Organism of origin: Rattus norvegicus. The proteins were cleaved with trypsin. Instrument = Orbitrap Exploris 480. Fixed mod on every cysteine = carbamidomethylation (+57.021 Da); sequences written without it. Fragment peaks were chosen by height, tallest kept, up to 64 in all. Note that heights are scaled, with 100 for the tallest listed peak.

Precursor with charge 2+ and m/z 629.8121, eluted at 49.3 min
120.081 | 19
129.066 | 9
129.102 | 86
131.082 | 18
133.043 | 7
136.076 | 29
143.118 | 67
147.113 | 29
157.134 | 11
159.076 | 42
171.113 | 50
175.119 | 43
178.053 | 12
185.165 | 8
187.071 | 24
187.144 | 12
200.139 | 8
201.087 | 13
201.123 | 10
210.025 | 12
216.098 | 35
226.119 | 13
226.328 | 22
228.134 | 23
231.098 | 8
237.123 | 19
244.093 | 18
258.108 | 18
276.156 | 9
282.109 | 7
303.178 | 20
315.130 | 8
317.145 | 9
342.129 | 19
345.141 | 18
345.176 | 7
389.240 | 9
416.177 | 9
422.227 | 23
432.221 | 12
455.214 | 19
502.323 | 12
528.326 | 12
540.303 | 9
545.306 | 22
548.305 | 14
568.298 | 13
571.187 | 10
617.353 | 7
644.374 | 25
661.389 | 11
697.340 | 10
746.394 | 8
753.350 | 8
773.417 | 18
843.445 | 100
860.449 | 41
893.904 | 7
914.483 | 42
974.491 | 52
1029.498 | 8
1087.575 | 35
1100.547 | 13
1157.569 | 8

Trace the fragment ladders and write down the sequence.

For the precursor at m/z 629.8121 in charge state 2+, the neutral mass is 1257.610 Da.

The y-ion series, read from the C-terminus, with a start of 19.018 (water plus a proton):
y1 147.113: +128.095 = K
y2 276.156: +129.043 = E
y3 389.240: +113.084 = L/I
y4 502.323: +113.083 = L/I
y5 617.353: +115.030 = D
y6 746.394: +129.041 = E
y7 843.445: +97.051 = P
y8 914.483: +71.038 = A
y(n) 1100.547: +186.064 = tentatively W, or A + D, or E + G, order unknown
y(n) 1157.569: +57.022 = G
Going from the last y ion to the whole peptide (MH+): 101.05 = T

b fragments, read from the N-terminus, starting with one proton (1.007):
b2 159.076: +158.069 = tentatively A + S, or G + T, order unknown
b3 216.098: +57.022 = G
b4 345.141: +129.043 = E
b5 416.177: +71.036 = A

With a calculated mass of 1257.609 Da, TGGEAPEDLLEK is the matched peptide. The masses do not tell L from I, so that choice is not read from the ladders.

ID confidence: 99%
Interpreted peaks:
  147.11 y1+
  276.16 y2+
  389.24 y3+
  502.32 y4+
  617.35 y5+
  746.39 y6+
  843.45 y7+
  422.23 y7++
  914.48 y8+
  1100.55 y10+
  1157.57 y11+
  159.08 b2+
  216.10 b3+
  345.14 b4+
  416.18 b5+
  129.10 y1-H2O+
  131.08 a2+
  317.15 a4+
  244.09 GGE internal
  258.11 GEA internal
  315.13 GGEA internal
  342.13 PED internal
  455.21 PEDL internal
  568.30 PEDLL internal
  697.34 PEDLLE internal